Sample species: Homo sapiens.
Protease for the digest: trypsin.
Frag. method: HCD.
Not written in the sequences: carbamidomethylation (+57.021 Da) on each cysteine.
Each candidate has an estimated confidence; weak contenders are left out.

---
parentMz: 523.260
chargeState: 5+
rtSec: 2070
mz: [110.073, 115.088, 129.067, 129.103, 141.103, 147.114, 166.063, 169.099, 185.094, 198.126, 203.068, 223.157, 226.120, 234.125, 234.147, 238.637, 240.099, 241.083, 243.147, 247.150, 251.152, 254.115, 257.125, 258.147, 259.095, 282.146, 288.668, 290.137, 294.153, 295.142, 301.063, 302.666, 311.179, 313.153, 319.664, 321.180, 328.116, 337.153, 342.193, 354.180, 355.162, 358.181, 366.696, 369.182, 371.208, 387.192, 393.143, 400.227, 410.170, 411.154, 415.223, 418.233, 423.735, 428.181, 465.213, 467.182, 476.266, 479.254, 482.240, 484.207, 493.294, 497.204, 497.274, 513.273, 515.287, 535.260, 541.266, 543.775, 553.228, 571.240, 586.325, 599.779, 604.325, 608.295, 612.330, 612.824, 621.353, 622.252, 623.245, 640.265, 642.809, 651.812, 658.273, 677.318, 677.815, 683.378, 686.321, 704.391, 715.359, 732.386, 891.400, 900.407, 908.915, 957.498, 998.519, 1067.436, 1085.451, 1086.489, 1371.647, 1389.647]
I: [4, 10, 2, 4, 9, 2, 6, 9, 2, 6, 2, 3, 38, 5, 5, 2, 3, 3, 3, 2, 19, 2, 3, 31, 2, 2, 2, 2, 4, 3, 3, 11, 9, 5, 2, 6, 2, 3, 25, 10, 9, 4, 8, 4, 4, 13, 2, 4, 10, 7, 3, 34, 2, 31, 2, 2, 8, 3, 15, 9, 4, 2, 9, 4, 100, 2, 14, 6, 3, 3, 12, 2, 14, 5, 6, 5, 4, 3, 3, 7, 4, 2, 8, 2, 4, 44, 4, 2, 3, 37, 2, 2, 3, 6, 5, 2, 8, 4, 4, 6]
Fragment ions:
imm(H)	110.07
y1-H2O	129.10
int PA-CO	141.10
y1	147.11
int PA	169.10
int SP	185.09
int PQ-CO	198.13
int SD	203.07
a2	223.16
int PQ	226.12
y2	234.15
b4++	238.64
int EE-H2O	241.08
b2	251.15
int QQ	257.13
y5++	258.15
int EE	259.10
int PPS	282.15
b5-NH3++	294.15
int SPQ-H2O	295.14
b5++	302.67
int SPQ	313.15
y3	321.18
int PQE-H2O	337.15
y7++	342.19
int PQQ	354.18
int PQE	355.16
b6-NH3++	358.18
b6++	366.70
int PPSS	369.18
y4-H2O	400.23
b7++	415.22
y4	418.23
int PQSD	428.18
b4	476.27
b8++	479.25
int PQQQ	482.24
int PQEE	484.21
y5-H2O	497.27
y5	515.29
b9-NH3++	535.26
int PQSDI	541.27
b9++	543.78
int PQEES	571.24
y6	586.33
b10-NH3++	599.78
b5	604.33
b10++	608.30
b11-H2O++	642.81
b11++	651.81
int PQEESS	658.27
y7	683.38
b12-H2O++	686.32
a6	704.39
b6-NH3	715.36
b6	732.39
b16-NH3++	900.41
b16++	908.92
b8	957.50
y10	998.52
b12-H2O	1371.65
b12	1389.65
Call: IHPQQQPQEESSPQSDIPAPPSSK
Posterior probability: 0.99
Mods: none
Matched intensity: 80%
Backbone bonds with an ion: 19 of 23
Source protein: Neutrophil cytosol factor 2 (NCF2, P19878)
Organism: Homo sapiens
Precursor neutral mass: 2611.264 Da